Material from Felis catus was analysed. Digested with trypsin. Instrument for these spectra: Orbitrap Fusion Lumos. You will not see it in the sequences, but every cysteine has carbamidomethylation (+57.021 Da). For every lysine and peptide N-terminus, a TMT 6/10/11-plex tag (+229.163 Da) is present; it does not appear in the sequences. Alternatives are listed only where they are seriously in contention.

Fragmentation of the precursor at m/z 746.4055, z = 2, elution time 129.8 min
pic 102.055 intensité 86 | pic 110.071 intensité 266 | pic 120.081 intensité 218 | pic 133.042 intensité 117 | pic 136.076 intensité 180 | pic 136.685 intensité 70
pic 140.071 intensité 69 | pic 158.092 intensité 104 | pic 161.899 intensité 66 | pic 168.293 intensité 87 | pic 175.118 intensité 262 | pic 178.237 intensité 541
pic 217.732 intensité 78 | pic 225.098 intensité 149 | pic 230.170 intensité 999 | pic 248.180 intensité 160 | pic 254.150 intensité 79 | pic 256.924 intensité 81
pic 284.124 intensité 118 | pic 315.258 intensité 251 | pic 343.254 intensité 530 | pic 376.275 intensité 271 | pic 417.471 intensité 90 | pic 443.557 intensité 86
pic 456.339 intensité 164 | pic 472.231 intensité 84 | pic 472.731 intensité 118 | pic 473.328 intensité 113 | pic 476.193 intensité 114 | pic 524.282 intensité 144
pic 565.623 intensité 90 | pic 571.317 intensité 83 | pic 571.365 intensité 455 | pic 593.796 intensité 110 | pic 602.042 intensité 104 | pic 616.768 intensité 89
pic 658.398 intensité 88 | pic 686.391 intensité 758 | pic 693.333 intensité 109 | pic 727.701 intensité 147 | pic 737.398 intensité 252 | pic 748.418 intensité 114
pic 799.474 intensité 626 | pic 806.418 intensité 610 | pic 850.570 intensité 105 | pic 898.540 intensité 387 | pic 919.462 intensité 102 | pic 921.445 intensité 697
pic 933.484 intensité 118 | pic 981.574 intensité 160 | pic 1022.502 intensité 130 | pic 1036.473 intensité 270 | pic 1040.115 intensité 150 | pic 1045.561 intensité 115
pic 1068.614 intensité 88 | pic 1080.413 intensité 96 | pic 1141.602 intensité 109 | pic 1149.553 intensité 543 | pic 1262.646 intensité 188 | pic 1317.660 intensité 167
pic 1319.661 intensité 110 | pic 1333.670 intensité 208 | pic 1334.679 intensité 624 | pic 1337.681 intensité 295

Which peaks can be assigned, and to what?
immonium C(cam) (133.042); y1-NH3 (158.092); y1 (175.118); cleaved tag (230.170); a1 (315.258); b1 (343.254); b2 (456.339); y4-NH3 (476.193); b3 (571.365); a4 (658.398); b4 (686.391); y6 (693.333); precursor-H2O^2 (737.398); b5 (799.474); y7 (806.418); b6 (898.540); y8 (921.445); b7-H2O (981.574); y9 (1036.473); b8-H2O (1141.602); y10 (1149.553)

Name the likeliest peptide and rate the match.
LLDDLVTCASR - 99%